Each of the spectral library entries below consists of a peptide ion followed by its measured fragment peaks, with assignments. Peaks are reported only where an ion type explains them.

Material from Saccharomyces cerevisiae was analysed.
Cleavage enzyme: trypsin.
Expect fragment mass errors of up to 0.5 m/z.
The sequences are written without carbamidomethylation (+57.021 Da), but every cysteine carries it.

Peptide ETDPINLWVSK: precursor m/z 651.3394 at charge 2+
231.14 209 b2
333.25 669 y3
415.23 222 a4
425.21 170 b4-H2O
478.82 698 y8++
519.33 999 y4
536.33 897 y9++
538.29 301 b5-H2O
632.41 683 y5
729.43 183 y6-NH3
746.46 819 y6
783.43 309 b7
841.53 180 y7-H2O
956.59 795 y8
957.58 267 y8 isotope
969.49 154 b8
Posterior probability: 0.99

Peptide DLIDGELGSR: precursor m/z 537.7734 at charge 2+
201.17 203 a2
229.16 44 b2
302.14 22 y3-NH3
319.21 108 y3
342.18 48 b3
432.30 191 y4
561.34 65 y5
601.33 32 y6-NH3
618.36 473 y6
619.36 82 y6 isotope
643.33 42 b6
733.38 999 y7
734.36 20 y7 isotope
813.44 32 b8
829.46 33 y8-NH3
846.47 449 y8
847.47 118 y8 isotope
Posterior probability: 0.99

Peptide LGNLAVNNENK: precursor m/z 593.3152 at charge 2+
267.18 121 b3-H2O
370.28 124 a4
373.21 233 y3-NH3
390.04 32 y3
398.28 150 b4
441.32 150 a5
469.32 442 b5
486.29 150 y4-H2O
618.33 716 y5
619.33 289 y5 isotope
717.39 999 y6
778.40 103 b8-H2O
788.43 395 y7
789.40 212 y7 isotope
901.50 62 y8
1072.58 103 y10
Posterior probability: 0.99